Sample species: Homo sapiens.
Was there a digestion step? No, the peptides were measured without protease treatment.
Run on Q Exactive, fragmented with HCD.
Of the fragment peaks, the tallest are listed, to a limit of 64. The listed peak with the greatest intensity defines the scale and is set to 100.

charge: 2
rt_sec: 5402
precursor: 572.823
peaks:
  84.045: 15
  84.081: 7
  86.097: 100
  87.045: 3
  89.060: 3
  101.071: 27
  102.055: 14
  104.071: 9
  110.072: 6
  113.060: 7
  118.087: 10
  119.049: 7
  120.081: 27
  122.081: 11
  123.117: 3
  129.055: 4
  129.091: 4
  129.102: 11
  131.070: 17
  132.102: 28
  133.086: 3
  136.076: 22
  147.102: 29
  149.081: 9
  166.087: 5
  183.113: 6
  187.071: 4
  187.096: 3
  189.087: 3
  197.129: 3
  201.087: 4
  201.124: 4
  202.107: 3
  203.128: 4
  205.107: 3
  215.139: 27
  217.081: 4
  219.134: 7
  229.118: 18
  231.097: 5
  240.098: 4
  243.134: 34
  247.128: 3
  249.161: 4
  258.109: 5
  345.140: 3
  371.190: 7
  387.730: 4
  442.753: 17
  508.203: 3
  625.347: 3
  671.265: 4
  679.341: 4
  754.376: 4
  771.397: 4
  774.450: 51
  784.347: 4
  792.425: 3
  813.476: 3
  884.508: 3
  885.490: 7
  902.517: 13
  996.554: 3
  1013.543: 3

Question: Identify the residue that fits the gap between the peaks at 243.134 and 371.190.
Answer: Subtraction gives 128.056, which matches the residue mass of glutamine (Q) (128.059).

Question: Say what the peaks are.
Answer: 132.102 (y1), 774.450 (y6), 387.730 (y6^2), 902.517 (y7), 243.134 (b2), 371.190 (b3), 442.753 (b7^2), 1013.543 (b8), 885.490 (y7-17), 215.139 (a2), 240.098 (internal EQ-18), 258.109 (internal EQ), 84.045 (imm(E-18)), 86.097 (imm(L/I)), 101.071 (imm(Q)), 102.055 (imm(E)), 120.081 (imm(F))

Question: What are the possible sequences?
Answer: LEQPFRIEL
Probability: 0.98
Other possibilities: -

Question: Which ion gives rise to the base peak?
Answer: The annotation at m/z 86.097 is imm(L/I), which stands for the immonium ion of leucine or isoleucine.

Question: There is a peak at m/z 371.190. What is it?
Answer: The signal at m/z 371.190 corresponds to b3, namely the first 3 residues (LEQ), charge 1+.

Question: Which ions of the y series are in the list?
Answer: y1, y6 and y7.